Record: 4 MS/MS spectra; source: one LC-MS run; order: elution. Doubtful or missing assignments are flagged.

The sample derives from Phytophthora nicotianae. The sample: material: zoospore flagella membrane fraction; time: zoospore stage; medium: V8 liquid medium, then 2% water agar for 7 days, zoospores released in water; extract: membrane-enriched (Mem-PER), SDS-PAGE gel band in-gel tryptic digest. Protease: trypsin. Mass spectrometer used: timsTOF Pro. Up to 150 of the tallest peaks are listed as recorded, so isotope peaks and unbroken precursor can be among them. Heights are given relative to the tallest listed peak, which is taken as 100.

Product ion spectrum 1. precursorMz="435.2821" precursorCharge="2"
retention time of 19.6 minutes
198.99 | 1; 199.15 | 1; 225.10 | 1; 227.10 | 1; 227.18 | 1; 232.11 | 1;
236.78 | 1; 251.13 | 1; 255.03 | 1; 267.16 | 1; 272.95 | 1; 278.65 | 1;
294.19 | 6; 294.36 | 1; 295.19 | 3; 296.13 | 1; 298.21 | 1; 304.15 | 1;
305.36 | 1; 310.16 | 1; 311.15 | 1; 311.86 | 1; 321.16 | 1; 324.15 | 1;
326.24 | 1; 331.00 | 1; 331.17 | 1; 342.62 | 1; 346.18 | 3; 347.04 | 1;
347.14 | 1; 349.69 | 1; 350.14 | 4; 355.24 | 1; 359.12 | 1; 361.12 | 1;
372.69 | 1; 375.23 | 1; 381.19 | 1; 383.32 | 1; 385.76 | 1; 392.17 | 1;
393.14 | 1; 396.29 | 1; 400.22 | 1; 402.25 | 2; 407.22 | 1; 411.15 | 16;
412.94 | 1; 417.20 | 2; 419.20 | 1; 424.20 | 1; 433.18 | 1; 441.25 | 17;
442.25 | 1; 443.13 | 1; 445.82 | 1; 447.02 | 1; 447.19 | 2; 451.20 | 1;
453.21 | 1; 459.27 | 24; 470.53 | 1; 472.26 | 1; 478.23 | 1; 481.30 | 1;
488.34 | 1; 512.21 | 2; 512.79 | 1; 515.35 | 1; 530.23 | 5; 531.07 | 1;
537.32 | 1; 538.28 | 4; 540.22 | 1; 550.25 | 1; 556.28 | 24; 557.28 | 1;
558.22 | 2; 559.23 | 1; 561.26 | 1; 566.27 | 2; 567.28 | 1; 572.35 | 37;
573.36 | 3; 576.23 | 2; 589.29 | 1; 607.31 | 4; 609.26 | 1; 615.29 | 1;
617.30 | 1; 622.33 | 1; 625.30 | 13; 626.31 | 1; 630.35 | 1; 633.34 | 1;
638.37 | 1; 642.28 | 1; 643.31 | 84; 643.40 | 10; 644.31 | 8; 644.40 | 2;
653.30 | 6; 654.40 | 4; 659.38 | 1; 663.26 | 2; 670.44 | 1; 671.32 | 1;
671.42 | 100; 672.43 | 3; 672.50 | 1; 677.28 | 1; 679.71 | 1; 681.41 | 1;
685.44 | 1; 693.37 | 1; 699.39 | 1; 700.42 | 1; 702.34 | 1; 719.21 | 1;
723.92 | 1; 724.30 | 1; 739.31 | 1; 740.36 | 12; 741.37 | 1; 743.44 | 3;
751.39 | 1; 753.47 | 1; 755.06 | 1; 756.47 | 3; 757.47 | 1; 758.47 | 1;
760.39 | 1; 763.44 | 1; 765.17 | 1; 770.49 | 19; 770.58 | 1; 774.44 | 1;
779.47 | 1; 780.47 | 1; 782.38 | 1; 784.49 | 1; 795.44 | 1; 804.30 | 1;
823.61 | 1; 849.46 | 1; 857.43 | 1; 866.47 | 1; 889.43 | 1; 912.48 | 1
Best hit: VVVLLNGR
Match probability: 0.85
Next best: -
Share of listed intensity explained: 38%
Annotation: y(6) (671.42), y(5) (572.35), y(4) (459.27), y(7) (770.49), y(6)-NH3 (654.40), y(3) (346.18), y(6) isotope (672.43), y(5) isotope (573.36), y(7)-NH3 (753.47), b(3) (298.21), b(2) (199.15), internal LL (227.18), internal VLL (326.24)
Probably mixed in: EPSDFFK (2+, m/z 435.21): b(2) (227.10), y(3) (441.25), y(4) (556.28), y(5) (643.31), y(6) (740.36)

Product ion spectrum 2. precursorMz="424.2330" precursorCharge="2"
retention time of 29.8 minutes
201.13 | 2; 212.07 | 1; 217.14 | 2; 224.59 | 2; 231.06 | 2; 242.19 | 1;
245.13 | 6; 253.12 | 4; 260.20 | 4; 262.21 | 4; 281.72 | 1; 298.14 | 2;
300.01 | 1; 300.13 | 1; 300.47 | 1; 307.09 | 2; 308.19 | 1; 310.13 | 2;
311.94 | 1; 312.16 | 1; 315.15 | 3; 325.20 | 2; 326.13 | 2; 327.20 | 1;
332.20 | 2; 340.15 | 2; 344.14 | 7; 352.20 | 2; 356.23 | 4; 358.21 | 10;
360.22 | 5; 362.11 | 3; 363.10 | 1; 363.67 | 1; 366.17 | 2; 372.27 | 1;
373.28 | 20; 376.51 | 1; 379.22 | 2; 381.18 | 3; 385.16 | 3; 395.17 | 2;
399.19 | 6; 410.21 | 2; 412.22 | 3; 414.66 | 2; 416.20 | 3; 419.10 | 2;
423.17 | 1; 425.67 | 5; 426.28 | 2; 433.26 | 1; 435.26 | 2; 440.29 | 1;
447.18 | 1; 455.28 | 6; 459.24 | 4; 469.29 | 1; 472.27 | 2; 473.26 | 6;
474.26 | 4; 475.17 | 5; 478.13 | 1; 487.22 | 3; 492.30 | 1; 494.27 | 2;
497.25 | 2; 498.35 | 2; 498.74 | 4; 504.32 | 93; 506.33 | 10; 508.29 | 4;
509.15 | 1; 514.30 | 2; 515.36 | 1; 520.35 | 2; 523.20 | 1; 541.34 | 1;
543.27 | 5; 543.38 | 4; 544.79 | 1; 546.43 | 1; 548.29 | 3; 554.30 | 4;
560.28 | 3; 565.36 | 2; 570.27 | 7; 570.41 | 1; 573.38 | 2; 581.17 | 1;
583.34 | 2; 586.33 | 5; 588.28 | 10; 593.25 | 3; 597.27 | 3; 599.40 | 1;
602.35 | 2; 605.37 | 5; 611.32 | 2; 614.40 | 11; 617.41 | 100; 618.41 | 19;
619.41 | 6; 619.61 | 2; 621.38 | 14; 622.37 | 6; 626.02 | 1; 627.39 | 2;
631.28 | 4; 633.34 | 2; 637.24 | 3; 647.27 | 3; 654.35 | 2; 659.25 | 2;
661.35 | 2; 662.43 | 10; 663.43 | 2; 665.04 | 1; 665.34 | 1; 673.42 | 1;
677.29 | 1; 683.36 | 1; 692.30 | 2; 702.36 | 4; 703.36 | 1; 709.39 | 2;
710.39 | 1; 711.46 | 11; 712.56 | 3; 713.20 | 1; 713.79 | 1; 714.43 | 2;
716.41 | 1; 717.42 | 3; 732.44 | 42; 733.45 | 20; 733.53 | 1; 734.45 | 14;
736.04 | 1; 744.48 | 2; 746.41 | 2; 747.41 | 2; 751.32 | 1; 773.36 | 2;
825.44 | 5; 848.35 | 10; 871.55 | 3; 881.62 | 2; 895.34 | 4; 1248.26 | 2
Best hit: not identified

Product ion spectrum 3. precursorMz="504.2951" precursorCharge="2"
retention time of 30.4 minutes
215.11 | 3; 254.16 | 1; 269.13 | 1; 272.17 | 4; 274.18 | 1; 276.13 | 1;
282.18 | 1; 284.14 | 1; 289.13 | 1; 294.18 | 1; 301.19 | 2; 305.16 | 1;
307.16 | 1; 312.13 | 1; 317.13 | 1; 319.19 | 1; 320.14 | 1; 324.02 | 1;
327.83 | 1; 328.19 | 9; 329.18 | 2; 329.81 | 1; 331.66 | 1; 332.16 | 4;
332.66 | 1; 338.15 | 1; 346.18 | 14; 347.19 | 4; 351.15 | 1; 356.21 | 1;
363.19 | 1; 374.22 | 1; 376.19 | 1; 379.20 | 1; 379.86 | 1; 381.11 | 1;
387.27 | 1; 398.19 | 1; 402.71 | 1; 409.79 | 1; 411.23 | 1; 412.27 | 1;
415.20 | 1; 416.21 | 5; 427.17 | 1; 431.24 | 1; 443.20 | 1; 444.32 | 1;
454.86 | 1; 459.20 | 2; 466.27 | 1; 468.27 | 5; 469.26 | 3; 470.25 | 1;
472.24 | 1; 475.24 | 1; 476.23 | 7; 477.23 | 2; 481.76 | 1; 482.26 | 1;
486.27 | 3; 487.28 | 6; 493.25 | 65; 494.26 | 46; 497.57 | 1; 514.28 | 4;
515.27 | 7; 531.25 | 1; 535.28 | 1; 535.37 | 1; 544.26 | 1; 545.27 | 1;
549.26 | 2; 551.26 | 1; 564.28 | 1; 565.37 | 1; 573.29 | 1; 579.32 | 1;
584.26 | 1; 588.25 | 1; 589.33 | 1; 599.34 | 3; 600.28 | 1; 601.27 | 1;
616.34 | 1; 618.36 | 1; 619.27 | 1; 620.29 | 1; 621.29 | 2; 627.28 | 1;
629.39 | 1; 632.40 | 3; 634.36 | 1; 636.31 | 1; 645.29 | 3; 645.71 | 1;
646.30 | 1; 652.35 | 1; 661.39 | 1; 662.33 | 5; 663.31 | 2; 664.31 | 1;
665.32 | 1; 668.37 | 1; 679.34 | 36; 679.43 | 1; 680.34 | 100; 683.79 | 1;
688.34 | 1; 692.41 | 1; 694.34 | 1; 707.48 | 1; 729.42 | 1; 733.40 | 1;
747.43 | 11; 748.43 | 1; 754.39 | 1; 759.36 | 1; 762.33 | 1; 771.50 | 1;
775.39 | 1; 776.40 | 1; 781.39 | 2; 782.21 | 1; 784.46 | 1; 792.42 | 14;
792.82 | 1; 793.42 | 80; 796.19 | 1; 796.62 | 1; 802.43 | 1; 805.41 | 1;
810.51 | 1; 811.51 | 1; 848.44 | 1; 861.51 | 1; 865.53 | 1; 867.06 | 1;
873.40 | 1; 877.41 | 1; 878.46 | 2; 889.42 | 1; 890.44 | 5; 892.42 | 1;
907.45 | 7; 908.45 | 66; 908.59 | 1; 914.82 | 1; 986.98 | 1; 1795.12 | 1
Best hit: unidentified

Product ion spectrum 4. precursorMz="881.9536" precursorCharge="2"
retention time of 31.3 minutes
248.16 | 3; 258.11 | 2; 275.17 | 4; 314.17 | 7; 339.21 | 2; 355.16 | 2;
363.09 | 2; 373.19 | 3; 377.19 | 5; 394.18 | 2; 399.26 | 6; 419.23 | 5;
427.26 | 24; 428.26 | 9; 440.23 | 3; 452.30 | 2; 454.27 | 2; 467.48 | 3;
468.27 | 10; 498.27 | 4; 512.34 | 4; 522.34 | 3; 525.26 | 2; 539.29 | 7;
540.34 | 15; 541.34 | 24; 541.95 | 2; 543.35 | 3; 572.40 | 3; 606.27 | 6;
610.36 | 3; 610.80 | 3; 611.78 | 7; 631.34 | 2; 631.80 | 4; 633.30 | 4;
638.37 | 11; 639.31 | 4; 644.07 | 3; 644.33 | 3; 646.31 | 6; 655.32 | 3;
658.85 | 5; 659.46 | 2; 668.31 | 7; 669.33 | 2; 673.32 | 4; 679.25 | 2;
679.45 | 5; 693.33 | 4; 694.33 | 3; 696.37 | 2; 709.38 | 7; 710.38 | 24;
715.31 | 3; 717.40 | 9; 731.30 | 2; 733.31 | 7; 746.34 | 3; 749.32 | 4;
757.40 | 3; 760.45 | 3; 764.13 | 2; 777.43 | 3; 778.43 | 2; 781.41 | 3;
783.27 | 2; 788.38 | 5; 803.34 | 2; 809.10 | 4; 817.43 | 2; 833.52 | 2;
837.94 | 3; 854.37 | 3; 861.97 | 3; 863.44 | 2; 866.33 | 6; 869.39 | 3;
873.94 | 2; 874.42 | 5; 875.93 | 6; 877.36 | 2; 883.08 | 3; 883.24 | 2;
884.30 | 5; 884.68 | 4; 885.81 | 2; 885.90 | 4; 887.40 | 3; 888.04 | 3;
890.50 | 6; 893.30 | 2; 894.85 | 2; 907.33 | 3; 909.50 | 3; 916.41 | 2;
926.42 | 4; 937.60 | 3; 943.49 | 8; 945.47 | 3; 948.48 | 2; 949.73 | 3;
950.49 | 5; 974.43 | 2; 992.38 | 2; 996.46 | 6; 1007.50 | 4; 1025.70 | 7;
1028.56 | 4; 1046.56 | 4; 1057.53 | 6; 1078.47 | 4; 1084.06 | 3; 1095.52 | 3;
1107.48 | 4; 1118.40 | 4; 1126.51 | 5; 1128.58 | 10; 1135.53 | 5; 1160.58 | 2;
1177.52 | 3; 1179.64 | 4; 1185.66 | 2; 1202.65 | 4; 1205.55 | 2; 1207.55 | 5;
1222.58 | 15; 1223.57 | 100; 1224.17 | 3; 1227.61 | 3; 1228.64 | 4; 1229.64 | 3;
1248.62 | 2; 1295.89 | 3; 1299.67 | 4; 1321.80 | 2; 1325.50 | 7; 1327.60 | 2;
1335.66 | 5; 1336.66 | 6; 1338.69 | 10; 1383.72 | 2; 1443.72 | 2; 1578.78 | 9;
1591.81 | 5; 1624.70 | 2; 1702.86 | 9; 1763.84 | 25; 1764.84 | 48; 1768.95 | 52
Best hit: no peptide assigned